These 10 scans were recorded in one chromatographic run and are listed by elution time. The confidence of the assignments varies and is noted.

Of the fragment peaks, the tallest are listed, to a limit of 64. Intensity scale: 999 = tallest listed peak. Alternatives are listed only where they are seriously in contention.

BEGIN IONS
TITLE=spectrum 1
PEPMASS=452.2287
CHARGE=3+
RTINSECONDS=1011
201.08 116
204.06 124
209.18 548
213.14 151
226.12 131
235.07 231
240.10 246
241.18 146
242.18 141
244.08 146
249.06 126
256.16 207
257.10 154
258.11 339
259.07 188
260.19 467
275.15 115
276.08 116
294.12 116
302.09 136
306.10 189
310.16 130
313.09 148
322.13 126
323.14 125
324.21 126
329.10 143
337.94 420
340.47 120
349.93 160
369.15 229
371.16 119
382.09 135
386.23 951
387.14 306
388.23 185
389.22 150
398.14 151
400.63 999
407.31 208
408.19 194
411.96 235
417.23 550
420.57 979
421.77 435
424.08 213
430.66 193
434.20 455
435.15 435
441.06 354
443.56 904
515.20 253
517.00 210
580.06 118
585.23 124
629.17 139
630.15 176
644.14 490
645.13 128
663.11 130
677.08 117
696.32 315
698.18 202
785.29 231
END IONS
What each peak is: no assignments
Assignment: none found

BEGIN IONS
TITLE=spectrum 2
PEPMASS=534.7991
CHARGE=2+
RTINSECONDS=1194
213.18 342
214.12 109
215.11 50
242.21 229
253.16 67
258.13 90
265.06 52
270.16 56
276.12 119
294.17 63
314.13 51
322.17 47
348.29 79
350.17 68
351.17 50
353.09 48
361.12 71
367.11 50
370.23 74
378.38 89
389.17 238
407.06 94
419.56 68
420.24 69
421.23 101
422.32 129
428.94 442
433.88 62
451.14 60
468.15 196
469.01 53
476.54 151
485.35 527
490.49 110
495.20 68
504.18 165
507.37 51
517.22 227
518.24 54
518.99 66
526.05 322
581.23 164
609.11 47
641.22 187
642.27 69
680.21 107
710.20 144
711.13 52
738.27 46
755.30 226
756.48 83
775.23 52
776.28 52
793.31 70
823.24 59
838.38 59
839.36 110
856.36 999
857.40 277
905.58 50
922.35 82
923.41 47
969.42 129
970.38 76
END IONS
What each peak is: no assignments
Assignment: not identified

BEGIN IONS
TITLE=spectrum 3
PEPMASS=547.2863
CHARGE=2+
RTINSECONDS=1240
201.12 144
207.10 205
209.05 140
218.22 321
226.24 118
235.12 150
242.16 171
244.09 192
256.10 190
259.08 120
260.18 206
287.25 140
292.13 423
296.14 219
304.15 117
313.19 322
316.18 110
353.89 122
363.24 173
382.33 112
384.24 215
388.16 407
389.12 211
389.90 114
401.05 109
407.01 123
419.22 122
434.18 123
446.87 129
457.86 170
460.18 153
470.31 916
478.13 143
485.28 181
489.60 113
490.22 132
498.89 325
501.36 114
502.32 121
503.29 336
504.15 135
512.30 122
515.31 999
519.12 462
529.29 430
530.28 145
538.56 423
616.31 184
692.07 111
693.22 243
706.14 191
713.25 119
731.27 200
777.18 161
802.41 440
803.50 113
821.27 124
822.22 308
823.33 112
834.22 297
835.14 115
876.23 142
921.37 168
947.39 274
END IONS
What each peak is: no assignments
Assignment: no peptide assigned

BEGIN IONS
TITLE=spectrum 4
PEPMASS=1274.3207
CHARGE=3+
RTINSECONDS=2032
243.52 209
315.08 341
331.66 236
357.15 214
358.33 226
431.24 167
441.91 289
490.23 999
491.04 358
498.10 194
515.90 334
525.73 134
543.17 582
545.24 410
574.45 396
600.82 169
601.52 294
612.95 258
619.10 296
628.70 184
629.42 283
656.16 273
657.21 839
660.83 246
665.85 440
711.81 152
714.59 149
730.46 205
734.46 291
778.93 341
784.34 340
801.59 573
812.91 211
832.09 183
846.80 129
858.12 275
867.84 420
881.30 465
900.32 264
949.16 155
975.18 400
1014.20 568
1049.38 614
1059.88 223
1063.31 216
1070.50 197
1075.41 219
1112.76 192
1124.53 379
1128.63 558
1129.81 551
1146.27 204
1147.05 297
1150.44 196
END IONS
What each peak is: no assignments
Assignment: not identified

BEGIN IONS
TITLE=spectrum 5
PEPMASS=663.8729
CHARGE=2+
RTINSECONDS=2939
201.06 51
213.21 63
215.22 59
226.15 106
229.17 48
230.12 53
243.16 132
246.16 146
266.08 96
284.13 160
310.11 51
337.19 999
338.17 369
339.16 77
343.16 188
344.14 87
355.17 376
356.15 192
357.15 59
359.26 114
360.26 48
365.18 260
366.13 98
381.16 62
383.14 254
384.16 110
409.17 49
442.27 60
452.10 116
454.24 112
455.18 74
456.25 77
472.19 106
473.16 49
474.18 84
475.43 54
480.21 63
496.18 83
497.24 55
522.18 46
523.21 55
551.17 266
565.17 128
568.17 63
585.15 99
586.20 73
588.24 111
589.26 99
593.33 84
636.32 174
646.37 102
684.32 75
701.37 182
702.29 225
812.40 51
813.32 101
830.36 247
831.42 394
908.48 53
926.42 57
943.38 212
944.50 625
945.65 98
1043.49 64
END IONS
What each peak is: no assignments
Assignment: not identified

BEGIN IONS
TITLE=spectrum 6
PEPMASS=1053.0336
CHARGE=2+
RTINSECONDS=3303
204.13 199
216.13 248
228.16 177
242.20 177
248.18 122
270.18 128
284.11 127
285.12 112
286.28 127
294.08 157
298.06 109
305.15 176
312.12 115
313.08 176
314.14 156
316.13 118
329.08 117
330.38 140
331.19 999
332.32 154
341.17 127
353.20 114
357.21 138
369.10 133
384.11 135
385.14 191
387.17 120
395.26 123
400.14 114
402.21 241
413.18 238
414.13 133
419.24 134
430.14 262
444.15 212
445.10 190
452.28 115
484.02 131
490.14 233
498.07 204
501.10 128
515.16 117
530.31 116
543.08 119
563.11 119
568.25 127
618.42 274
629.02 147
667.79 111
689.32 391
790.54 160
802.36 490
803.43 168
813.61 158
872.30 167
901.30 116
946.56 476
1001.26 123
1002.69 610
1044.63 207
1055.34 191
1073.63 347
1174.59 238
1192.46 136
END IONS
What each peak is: no assignments
Assignment: not identified

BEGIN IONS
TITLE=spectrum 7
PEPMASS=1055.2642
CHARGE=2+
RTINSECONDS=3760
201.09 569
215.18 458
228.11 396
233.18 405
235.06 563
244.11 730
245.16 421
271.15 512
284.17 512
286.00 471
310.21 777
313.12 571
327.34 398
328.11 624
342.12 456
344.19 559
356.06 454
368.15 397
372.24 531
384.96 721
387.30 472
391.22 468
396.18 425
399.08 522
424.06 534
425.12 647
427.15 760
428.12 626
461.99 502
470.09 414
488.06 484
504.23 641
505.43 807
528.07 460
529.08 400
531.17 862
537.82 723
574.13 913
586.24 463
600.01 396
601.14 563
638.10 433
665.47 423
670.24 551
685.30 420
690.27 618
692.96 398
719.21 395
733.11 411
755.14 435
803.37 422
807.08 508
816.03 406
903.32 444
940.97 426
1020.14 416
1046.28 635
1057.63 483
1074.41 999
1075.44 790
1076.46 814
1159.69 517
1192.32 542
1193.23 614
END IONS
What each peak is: no assignments
Assignment: none found

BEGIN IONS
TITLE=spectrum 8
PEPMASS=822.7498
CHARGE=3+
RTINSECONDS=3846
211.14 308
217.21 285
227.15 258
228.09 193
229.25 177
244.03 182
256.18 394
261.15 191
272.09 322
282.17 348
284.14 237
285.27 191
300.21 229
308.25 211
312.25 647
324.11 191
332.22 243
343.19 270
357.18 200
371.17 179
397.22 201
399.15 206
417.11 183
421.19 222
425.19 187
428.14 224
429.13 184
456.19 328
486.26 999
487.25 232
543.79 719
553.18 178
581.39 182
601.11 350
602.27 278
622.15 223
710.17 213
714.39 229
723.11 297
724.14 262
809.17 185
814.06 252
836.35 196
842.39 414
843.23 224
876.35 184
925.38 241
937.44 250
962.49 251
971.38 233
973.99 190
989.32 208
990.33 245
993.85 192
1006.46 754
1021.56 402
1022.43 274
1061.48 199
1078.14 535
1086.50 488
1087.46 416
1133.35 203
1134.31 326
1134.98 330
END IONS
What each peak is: no assignments
Assignment: unassigned

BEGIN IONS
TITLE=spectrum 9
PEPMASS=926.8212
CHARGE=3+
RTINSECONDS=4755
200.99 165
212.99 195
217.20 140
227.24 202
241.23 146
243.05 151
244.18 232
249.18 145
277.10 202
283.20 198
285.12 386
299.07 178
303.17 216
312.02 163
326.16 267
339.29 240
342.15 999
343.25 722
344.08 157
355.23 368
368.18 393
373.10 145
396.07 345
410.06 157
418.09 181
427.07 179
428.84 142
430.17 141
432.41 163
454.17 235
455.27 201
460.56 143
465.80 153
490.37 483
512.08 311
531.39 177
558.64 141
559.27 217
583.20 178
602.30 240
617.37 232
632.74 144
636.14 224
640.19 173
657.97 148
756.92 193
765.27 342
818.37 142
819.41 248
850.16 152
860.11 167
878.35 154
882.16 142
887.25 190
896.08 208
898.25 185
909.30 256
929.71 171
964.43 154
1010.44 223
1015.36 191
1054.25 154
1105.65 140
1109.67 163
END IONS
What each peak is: no assignments
Assignment: unidentified

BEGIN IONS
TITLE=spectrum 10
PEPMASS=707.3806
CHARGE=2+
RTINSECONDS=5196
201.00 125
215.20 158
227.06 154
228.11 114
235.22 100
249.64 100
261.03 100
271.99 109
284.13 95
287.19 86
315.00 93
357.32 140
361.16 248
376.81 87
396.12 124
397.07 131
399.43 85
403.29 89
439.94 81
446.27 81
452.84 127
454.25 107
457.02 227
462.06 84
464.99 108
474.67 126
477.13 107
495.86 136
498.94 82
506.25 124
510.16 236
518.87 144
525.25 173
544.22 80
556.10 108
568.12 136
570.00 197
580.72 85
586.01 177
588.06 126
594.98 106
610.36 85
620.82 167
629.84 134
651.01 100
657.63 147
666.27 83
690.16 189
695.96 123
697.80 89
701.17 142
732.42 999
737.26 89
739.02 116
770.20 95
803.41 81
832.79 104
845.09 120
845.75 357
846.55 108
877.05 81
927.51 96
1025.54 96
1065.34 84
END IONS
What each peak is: no assignments
Assignment: unknown

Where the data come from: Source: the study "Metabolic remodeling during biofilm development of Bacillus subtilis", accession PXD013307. Origin (species): Bacillus subtilis subsp. subtilis NCIB 3610 = ATCC 6051 = DSM 10. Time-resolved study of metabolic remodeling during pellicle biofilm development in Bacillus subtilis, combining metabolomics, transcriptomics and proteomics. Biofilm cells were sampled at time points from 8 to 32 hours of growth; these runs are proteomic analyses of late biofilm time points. Protease: trypsin. Fragmentation technique: HCD. Expect fragment mass errors of up to 0.5 m/z.